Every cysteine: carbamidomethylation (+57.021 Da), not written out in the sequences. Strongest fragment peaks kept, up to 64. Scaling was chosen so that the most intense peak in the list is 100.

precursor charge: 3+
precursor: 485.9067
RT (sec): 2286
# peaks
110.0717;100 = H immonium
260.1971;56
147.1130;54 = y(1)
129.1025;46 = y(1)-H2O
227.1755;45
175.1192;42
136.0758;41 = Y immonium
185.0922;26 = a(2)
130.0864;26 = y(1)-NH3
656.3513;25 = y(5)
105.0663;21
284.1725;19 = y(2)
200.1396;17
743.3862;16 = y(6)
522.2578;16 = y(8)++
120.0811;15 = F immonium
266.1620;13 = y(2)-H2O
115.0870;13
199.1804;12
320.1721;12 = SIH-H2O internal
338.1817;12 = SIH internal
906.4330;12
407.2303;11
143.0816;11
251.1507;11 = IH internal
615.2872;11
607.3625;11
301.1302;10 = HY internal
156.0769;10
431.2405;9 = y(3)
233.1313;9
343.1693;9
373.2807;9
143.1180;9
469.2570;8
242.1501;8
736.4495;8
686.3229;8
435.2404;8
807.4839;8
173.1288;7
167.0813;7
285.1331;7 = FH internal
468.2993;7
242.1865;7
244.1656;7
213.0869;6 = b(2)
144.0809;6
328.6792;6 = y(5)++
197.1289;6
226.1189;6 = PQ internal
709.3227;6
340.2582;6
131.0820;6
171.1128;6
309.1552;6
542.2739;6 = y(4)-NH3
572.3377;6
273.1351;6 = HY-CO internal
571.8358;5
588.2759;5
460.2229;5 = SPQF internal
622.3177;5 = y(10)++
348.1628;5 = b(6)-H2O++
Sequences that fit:
1) DPSIHYSPQFHK | high, 99%
Modifications: none | Chemical formula: C67H94N18O19 | Precursor error: +2.7 ppm | Bond coverage: 7 of 11 | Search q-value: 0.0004 | Protein match: Protein YIPF2 (YIPF2, Q9BWQ6) | Observed mass: 1454.698 Da

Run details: Species of origin: Homo sapiens. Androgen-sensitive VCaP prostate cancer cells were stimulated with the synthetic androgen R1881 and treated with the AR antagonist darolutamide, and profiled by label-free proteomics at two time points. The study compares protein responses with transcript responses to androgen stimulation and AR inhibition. Experimental condition: strain: VCaP; material: prostate cancer cell line. The digestion used trypsin. Mass spectrometer: Q Exactive Plus. Fragmentation method: HCD.